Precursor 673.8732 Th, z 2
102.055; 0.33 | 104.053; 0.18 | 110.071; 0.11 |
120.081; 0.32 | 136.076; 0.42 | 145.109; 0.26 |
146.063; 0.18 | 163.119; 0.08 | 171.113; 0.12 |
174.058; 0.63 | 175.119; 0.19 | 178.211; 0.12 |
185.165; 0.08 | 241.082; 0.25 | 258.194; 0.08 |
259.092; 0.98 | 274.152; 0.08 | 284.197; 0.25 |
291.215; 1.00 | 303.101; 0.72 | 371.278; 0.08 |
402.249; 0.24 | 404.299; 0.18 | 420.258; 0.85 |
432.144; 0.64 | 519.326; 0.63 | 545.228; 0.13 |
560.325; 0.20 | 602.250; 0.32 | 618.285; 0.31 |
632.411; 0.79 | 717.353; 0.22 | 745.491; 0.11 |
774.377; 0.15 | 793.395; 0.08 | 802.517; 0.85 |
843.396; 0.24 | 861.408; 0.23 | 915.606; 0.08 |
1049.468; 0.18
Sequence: (+42.01)-MEEIGILVEK(+144.10) - very strong, 99%
Molecular formula: C57[13C]3H103N12[15N]O19S
Calculated mass: 1345.7285 Da
Cleavages seen: 9 of 9
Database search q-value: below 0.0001
Species: Mus musculus
Precursor neutral mass: 1345.732 Da
Stretches of unproven order: none
Ion assignments: y(1) at 291.215; internal EE at 259.092; y(2) at 420.258; y(6) at 802.517; y(4) at 632.411; b(2) at 303.101; b(3) at 432.144; b(1) at 174.058; y(3) at 519.326; imm. E at 102.055; b(5) at 602.250; tag ion at 145.109; internal EE-H2O at 241.082; internal IGI at 284.197; y(2)-H2O at 402.249; a(1) at 146.063; imm. M at 104.053; b(4) at 545.228; internal IG at 171.113; y(5) at 745.491; y(7) at 915.606

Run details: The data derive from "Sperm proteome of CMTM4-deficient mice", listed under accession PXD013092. Derived from Mus musculus. Peptides were generated by digestion with trypsin. Spectra were acquired on Q Exactive.